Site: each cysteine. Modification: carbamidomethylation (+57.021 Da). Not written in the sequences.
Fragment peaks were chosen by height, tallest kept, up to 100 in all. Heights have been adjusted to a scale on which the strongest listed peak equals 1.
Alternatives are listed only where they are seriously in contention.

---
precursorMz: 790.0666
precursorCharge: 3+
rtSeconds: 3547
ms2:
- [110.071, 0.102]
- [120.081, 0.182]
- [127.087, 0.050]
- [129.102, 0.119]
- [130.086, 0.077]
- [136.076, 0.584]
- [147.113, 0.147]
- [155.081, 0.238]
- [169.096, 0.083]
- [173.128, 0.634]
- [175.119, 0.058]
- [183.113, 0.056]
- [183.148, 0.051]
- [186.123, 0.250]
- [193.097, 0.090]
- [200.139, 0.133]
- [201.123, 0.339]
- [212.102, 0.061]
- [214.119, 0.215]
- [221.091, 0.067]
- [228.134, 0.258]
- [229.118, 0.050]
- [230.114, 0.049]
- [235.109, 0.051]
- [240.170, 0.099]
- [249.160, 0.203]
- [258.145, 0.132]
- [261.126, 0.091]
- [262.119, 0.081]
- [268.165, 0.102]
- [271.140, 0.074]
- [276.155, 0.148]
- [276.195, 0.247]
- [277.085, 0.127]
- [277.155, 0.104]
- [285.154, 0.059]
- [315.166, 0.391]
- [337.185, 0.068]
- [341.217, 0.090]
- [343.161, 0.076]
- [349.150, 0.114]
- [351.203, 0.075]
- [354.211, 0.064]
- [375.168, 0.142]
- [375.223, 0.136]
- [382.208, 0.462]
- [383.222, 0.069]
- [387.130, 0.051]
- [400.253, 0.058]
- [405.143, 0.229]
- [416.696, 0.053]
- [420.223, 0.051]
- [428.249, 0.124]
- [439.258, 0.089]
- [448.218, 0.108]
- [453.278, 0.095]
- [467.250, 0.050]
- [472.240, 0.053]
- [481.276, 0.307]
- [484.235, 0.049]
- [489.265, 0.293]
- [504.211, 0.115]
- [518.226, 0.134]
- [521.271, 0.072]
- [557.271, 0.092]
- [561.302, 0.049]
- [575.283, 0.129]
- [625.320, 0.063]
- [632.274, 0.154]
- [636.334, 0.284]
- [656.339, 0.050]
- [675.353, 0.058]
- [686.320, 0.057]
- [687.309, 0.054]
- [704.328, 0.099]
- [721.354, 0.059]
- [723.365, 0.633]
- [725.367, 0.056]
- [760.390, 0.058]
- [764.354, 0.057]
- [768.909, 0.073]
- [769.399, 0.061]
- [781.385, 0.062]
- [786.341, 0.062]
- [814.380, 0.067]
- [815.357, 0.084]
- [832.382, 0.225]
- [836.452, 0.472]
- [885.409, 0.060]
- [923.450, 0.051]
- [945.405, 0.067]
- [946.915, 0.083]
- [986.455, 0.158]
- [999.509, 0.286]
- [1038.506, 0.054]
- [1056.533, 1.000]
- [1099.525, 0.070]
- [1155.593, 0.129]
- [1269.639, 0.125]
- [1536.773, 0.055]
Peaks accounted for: 147.11 (y1+ +K), 276.16 (y2+ +E), 375.22 (y3+ +V), 489.27 (y4+ +N), 636.33 (y5+ +F), 723.37 (y6+ +S), 836.45 (y7+ +L), 999.51 (y8+ +Y), 1056.53 (y9+ +G), 1155.59 (y10+ +V), 1269.64 (y11+ +N), 768.91 (y14++ +PGL), 201.12 (b2+ +SI), 315.17 (b3+ +N), 428.25 (b4+ +L), 575.28 (b5+ +M(+15.99)), 704.33 (b6+ +E), 832.38 (b7+ +Q), 986.46 (b9+ +PG), 1099.53 (b10+ +L), 129.10 (y1-H2O+), 130.09 (y1-NH3+), 258.15 (y2-H2O+), 472.24 (y4-NH3+), 1038.51 (y9-H2O+), 760.39 (y14-NH3++), 183.11 (b2-H2O+), 557.27 (b5-H2O+), 686.32 (b6-H2O+), 687.31 (b6-NH3+), 814.38 (b7-H2O+), 815.36 (b7-NH3+), 173.13 (a2+), 400.25 (a4+), 127.09 (int PG-CO), 155.08 (int PG), 186.12 (int NV-CO), 193.10 (int GY-CO), 200.14 (int IN-CO), 214.12 (int NV), 221.09 (int GY), 228.13 (int IN), 229.12 (int VE), 235.11 (int SF), 249.16 (int YL-CO), 261.13 (int LM(+15.99)), 262.12 (int FN), 268.17 (int PGL), 271.14 (int NVG), 277.09 (int M(+15.99)E), 277.16 (int YL), 285.15 (int GLN), 341.22 (int INL), 343.16 (int NVE), 349.15 (int SFN), 375.17 (int NLM(+15.99)), 382.21 (int PGLN), 387.13 (int M(+15.99)EQ-H2O), 405.14 (int M(+15.99)EQ), 448.22 (int SFNV), 481.28 (int PGLNV), 504.21 (int NLM(+15.99)E), 518.23 (int LM(+15.99)EQ), 120.08 (F immonium), 136.08 (Y immonium)
Top hit: SINLM(+15.99)EQPGLNVGYLSFNVEK
ID confidence: secure, 99%
Modifications: oxidation on M5
Monoisotopic mass: 2367.1780 Da
Matched intensity: 82%
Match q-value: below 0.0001
Residues the ladder does not order: S1-I2, P8-G9

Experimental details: For digestion, trypsin was used. Instrument used: Q Exactive. Fragmentation used: HCD.